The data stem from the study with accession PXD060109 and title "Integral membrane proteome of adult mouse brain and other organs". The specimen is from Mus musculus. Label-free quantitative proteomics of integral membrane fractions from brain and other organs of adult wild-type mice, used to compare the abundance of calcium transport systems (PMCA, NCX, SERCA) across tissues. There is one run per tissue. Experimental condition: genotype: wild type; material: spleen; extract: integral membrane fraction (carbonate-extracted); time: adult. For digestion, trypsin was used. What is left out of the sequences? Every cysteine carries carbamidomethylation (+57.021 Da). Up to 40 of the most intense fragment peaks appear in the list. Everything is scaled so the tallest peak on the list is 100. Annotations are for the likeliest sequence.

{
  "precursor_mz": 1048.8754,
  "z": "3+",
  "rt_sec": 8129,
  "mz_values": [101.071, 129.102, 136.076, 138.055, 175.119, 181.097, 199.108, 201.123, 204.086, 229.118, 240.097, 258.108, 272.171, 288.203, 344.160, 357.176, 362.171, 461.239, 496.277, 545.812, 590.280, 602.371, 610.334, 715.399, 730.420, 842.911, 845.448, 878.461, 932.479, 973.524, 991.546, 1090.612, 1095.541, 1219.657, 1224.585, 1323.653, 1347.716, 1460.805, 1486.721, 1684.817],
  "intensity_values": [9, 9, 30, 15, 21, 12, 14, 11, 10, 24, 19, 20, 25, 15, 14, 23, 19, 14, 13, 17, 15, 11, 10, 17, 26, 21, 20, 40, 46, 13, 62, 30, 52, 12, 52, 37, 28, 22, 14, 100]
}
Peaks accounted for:
101.071  immonium Q
136.076  immonium Y
175.119  y1
181.097  int(PT-H2O)
199.108  int(PT)
201.123  b2
229.118  int(LD)
240.097  int(EQ-H2O)
258.108  int(EQ)
288.203  y2
344.160  int(PTY-H2O)
357.176  int(VEQ)
362.171  int(PTY)
461.239  int(PTYV)
496.277  b9^2
545.812  b10^2
590.280  int(PTYVE)
610.334  b11^2
715.399  b7
730.420  y6
842.911  y14^2
845.448  y7
878.461  b8
932.479  y8
991.546  b9
1090.612  b10
1095.541  y9
1219.657  b11
1224.585  y10
1323.653  y11
1347.716  b12
1460.805  b13
1486.721  y12
1684.817  y14
Possible sequences: {"SLDKGTLYIVEQIPTYVEYSDQTNVLR": 0.99}
PTMs: none
Calculated mass: 3143.6027 Da
Mass error: +0.5 ppm
Bonds covered: 17 of 26
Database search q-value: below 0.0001
From protein: Phospholipase B-like 1 (Plbd1, Q8VCI0)
Position in protein: 369-395
Measured neutral mass: 3143.604 Da
Order not shown by the fragments: S1-L2, D3-L7, P14-T15, Q22-V25